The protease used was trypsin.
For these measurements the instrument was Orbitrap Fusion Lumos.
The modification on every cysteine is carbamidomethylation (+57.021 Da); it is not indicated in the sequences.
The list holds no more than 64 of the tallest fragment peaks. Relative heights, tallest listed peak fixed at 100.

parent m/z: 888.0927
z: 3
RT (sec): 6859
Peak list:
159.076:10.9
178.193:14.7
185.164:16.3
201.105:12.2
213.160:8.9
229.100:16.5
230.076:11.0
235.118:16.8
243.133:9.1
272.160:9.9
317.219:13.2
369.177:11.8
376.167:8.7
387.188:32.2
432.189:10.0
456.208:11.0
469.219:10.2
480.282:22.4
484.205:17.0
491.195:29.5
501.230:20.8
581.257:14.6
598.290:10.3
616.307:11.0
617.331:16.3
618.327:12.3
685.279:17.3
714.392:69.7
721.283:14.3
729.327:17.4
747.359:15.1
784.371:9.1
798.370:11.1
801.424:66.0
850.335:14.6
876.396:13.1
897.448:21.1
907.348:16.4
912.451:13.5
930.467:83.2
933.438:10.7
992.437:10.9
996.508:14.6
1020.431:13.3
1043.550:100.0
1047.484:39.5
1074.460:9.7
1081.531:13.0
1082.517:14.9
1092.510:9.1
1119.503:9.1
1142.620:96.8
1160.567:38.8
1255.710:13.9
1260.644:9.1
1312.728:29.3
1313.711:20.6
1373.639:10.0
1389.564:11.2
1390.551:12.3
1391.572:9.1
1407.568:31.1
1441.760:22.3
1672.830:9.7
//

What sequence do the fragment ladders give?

Precursor neutral mass is 2661.256 Da (m/z 888.0927, charge state 3+).

Stepping through the y ions from the C-terminus, beginning from water plus a proton (19.018):
y 317.219: +298.201 = an unassigned stretch
y 480.282: +163.063 = Y
y 617.331: +137.049 = H
y 714.392: +97.061 = P
y 801.424: +87.032 = S
y 930.467: +129.043 = E
y 1043.550: +113.083 = L/I
y 1142.620: +99.070 = V
y 1255.710: +113.090 = L/I
y 1312.728: +57.018 = G
y 1441.760: +129.032 = E
From the last y ion to the whole peptide (MH+): 1220.50 = an unassigned stretch

b ladder (N-terminus first), start = proton (1.007):
b2 159.076: +158.069 = a gap (could be A + S, or G + T, in either order)
b3 272.160: +113.084 = L/I
b4 387.188: +115.028 = D
b5 501.230: +114.042 = N
b6 598.290: +97.060 = P
b7 729.327: +131.037 = M
b8 876.396: +147.069 = F
b 1407.568: +531.172 = an unassigned stretch

Given the precursor mass, the b ion at 876.396 and the y ion at 1441.760 break bonds that are 345.11 apart: an unassigned stretch

The steps fix (158.069 Da)LDNPMF(345.11 Da)EGLVLESPHY(298.201 Da), where a mass stands for residues that they leave open. Leu and Ile weigh the same, so both are written L.

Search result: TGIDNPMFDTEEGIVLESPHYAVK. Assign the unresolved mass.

The gap of 158.069 is TG, calculated 158.069.
The gap of 345.11 is DTE, calculated 345.117.
The gap of 298.201 is AVK, calculated 298.200.
Calculated mass 2661.263 Da; observed 2661.256 Da.

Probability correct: 99%
Fragment annotation: 159.076: b2; 185.164: IV-CO internal; 201.105: PM-CO internal; 213.160: IV internal; 229.100: PM internal; 230.076: DN internal; 235.118: PH internal; 243.133: LE internal; 272.160: b3; 317.219: y3; 369.177: b4-H2O; 376.167: PMF internal; 387.188: b4; 469.219: PHYA internal; 480.282: y4; 484.205: b5-NH3; 491.195: PMFD internal; 501.230: b5; 581.257: b6-NH3; 598.290: b6; 617.331: y5; 714.392: y6; 721.283: PMFDTE internal; 729.327: b7; 801.424: y7; 876.396: b8; 912.451: y8-H2O; 930.467: y8; 1043.550: y9; 1074.460: b10-H2O; 1081.531: y19++; 1142.620: y10; 1255.710: y11; 1312.728: y12; 1389.564: b13-H2O; 1390.551: b13-NH3; 1407.568: b13; 1441.760: y13